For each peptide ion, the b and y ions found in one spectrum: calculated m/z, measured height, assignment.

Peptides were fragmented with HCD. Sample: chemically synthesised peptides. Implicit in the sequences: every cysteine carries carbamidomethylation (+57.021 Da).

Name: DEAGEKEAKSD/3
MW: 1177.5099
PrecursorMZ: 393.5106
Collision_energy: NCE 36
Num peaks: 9
134.0448 63 y1
221.0768 100 y2
245.0768 62 b2
339.1768 29 y6^2
349.1718 51 y3
420.2089 48 y4
432.2089 46 y8^2
549.2515 58 y5
677.3464 25 y6

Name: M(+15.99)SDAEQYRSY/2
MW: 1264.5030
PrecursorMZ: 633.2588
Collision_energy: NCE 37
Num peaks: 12
182.0812 10 y1
235.0747 40 b2
269.1132 10 y2
350.1017 26 b3
421.1388 7 b4
425.2143 38 y3
588.2776 63 y4
716.3362 92 y5
845.3788 80 y6
916.4159 100 y7
1031.4429 60 y8
1118.4749 45 y9

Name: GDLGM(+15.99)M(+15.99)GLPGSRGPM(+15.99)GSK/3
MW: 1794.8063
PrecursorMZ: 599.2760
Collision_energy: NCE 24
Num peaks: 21
147.1128 1 y1
173.0557 3 b2
268.1309 1 y5^2
286.1397 8 b3
291.1663 1 y3
343.1612 5 b4
418.2082 1 y8^2
446.7189 3 y9^2
490.1966 6 b5
495.2453 68 y10^2
551.7873 4 y11^2
580.2980 33 y12^2
592.2759 1 y6
637.2320 3 b6
653.8157 42 y13^2
727.3334 24 y14^2
753.3309 1 b15^2
755.8442 100 y15^2
807.3375 9 b8
812.3862 14 y16^2
989.4833 4 y10

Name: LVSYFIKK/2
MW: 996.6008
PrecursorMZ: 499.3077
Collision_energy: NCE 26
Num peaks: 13
147.1128 3 y1
213.1598 27 b2
275.2078 5 y2
300.1918 3 b3
388.2918 2 y3
393.2314 6 y6^2
442.7657 7 y7^2
535.3602 5 y4
610.3235 1 b5
698.4236 6 y5
723.4076 1 b6
785.4556 100 y6
884.5240 12 y7

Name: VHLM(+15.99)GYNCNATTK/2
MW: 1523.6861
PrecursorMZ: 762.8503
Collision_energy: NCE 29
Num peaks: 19
147.1128 14 y1
237.1346 100 b2
248.1605 14 y2
349.2082 8 y3
350.2187 40 b3
420.2453 5 y4
497.2541 12 b4
534.2882 3 y5
639.2737 4 b11^2
713.3161 50 y12^2
717.3389 5 b6
808.3618 7 y7
831.3818 6 b7
971.4251 5 y8
991.4124 3 b8
1028.4465 25 y9
1175.4819 21 y10
1176.4924 17 b10
1288.5660 41 y11

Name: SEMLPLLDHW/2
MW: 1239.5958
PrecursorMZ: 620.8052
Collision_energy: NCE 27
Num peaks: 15
205.0972 6 y1
217.0819 39 b2
342.1561 6 y2
348.1224 49 b3
390.7056 11 y6^2
447.2476 2 y7^2
457.1830 4 y3
461.2065 8 b4
558.2592 1 b5
570.2671 4 y4
671.3433 1 b6
683.3511 3 y5
780.4039 100 y6
893.4880 15 y7
1024.5284 18 y8

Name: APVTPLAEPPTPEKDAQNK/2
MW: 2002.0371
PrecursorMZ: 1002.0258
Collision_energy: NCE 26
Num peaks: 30
169.0972 4 b2
261.1557 8 y2
268.1656 6 b3
369.2133 25 b4
389.2143 2 y3
460.2514 12 y4
466.2660 1 b5
575.2784 4 y5
579.3501 11 b6
612.8146 5 y11^2
650.3872 16 b7
703.3734 4 y6
779.4298 79 b8
817.9229 72 y15^2
868.4467 33 y16^2
871.9516 2 b17^2
876.4825 2 b9
917.9809 6 y17^2
928.9731 8 b18^2
929.4687 18 y8
966.5073 8 y18^2
1074.5830 6 b11
1127.5691 6 y10
1224.6219 100 y11
1353.6644 13 y12
1424.7015 5 y13
1428.7733 2 b14
1537.7856 2 y14
1543.8003 4 b15
1634.8384 10 y15

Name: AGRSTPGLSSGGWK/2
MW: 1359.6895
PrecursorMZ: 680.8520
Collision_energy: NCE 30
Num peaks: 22
147.1128 100 y1
285.1670 16 b3
333.1921 39 y2
390.2136 7 y3
414.2221 7 b9^2
447.2350 23 y4
457.7382 4 b10^2
473.2467 50 b5
534.2671 15 y5
607.7993 9 b13^2
621.2991 31 y6
627.3209 5 b7
645.3335 7 y13^2
740.4050 27 b8
791.4046 6 y8
827.4370 17 b9
888.4574 63 y9
914.4690 20 b10
971.4905 20 b11
1028.5120 89 b12
1076.5371 17 y11
1232.6382 16 y12

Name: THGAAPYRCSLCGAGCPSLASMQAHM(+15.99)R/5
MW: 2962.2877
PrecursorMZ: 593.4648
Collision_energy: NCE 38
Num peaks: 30
175.1190 25 y1
239.1139 100 b2
268.1348 3 b6^2
296.1353 22 b3
322.1544 9 y2
367.1725 26 b4
415.5340 11 y11^3
438.2096 35 b5
438.6944 12 y7^2
459.2133 17 y3
474.2129 15 y8^2
507.7323 7 b9^2
530.2504 21 y4
530.7549 14 y9^2
551.2484 48 b10^2
574.2710 12 y10^2
607.7904 16 b11^2
622.7974 30 y11^2
658.3090 18 y5
687.8057 10 b12^2
716.3165 39 b13^2
751.8350 11 b14^2
780.3458 9 b15^2
789.3494 11 y6
795.3527 7 y15^2
876.3815 26 y7
947.4186 19 y8
1101.4894 4 b10
1214.5735 4 b11
1321.5776 10 b25^2

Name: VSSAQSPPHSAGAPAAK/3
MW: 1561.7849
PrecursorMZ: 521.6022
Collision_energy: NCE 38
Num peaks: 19
147.1128 76 y1
187.1077 12 b2
218.1499 80 y2
289.1870 13 y3
345.1768 4 b4
386.2398 100 y4
405.2169 41 y9^2
446.2196 4 b9^2
453.7432 37 y10^2
457.2769 11 y5
489.7356 5 b10^2
514.2984 29 y6
553.7649 15 b12^2
585.3355 32 y7
589.2834 16 b13^2
657.3203 9 b7
672.3675 70 y8
809.4265 34 y9
906.4792 100 y10